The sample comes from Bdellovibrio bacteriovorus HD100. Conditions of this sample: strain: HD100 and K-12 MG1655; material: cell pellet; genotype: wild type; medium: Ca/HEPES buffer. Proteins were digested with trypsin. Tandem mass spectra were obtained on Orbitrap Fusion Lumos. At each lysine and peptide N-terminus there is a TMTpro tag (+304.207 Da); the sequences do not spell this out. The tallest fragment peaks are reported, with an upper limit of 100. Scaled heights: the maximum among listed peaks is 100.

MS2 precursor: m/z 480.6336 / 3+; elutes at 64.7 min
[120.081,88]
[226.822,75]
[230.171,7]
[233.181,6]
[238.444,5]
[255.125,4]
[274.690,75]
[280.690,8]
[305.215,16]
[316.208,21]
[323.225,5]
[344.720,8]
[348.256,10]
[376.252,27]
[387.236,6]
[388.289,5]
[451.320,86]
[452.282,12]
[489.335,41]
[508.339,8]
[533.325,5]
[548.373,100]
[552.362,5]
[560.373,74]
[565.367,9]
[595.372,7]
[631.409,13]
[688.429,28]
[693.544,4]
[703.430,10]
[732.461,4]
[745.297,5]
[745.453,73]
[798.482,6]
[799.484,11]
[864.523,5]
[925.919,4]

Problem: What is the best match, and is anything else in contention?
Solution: ALAAGGFPK
ID confidence: 0.99

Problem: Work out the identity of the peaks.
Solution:
y1 +K 451.320
y2 +P 548.373
y2++ 274.690
b1 +A 376.252
b2 +L 489.335
b3 +A 560.373
b4 +A 631.409
b5 +G 688.429
b6 +G 745.453
a1 348.256
imm(F) 120.081
intact tag 305.215

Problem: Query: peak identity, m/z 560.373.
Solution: The peak at m/z 560.373 comes from b3, that is, the first 3 residues (ALA), charge 1+.

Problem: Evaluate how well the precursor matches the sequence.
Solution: The theoretical m/z is 480.6337, which gives an error of -0.2 ppm.